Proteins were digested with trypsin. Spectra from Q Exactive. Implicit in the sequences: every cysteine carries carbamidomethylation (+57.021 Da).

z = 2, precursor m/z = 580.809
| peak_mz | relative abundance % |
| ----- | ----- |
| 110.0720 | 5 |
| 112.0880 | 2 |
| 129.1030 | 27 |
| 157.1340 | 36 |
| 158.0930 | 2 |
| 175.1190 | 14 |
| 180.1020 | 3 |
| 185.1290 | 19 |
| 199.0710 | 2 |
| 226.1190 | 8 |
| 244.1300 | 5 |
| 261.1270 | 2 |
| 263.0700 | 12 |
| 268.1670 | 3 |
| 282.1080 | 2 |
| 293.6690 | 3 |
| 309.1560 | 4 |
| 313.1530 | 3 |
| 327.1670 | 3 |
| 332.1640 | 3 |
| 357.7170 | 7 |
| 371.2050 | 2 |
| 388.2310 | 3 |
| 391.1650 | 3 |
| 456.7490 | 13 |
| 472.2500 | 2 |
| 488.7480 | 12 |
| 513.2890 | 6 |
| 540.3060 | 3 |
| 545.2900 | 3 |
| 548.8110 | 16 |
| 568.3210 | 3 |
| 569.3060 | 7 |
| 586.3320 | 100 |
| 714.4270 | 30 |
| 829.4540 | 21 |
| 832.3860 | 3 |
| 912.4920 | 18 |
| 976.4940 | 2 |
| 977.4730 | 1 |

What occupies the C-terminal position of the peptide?
Arginine [R].

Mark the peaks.
175.1190 y1 +R
388.2310 y3 +NV
586.3320 y5 +PT
293.6690 y5++
714.4270 y6 +K
357.7170 y6++
829.4540 y7 +D
976.4940 y8 +M(+15.99)
488.7480 y8++
545.2900 y9++ +L
185.1290 b2 +AL
332.1640 b3 +M(+15.99)
158.0930 y1-NH3
371.2050 y3-NH3
472.2500 y4-NH3
568.3210 y5-H2O
569.3060 y5-NH3
912.4920 y8-CH4SO
456.7490 y8-CH4SO++
513.2890 y9-CH4SO++
268.1670 b3-CH4SO
157.1340 a2
548.8110 precursor-CH4SO++
244.1300 internal-DK
261.1270 internal-LM(+15.99)
263.0700 internal-M(+15.99)D
313.1530 internal-PTN
391.1650 internal-M(+15.99)DK
112.0880 R-NH3 immonium

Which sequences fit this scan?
{"ALM(+15.99)DKPTNVR": "99%"}

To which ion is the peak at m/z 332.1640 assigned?
m/z 332.1640 is b3: the first 3 residues (ALM), charge 1+.

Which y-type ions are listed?
y1, y3, y5, y6, y7, y8 and y9.